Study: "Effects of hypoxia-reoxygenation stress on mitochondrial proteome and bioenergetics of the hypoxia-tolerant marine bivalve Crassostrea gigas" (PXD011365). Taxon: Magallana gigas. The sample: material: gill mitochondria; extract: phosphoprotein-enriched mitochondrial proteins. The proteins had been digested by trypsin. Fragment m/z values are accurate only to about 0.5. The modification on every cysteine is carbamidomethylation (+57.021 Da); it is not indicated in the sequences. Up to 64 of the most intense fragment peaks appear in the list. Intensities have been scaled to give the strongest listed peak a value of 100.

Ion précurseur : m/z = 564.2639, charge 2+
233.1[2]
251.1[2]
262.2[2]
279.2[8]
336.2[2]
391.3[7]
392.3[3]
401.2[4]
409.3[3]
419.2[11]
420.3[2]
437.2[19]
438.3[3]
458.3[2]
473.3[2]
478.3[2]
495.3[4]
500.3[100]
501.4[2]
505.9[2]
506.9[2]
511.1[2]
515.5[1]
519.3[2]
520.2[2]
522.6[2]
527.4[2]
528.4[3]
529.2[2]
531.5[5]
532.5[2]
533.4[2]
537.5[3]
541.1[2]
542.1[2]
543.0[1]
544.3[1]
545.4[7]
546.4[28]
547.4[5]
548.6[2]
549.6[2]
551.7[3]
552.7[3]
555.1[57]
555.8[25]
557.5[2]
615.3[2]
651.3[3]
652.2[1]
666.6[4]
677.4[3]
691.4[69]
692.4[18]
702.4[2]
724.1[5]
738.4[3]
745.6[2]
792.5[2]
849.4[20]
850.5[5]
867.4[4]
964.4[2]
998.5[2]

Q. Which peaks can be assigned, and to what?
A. 495.3 y5+; 691.4 y7+ +PV; 849.4 y9+ +GT; 279.2 b2+ +YD; 437.2 b4+ +GT; 391.3 y4-NH3+; 262.2 b2-NH3+; 419.2 b4-H2O+; 251.1 a2+; 409.3 a4+; 555.1 p-H2O++; 420.3 b4-H2O+ M+1; 438.3 b4+ M+1; 692.4 y7+ M+1; 850.5 y9+ M+1

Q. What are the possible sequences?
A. YDGTPVSSSSK
Probability correct: 99%

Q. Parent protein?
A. CD109 antigen (CGI_10023706, K1QTV1), residues 800 to 810 (other genes whose proteins hold it: 1).

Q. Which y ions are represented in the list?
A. y5, y7 and y9.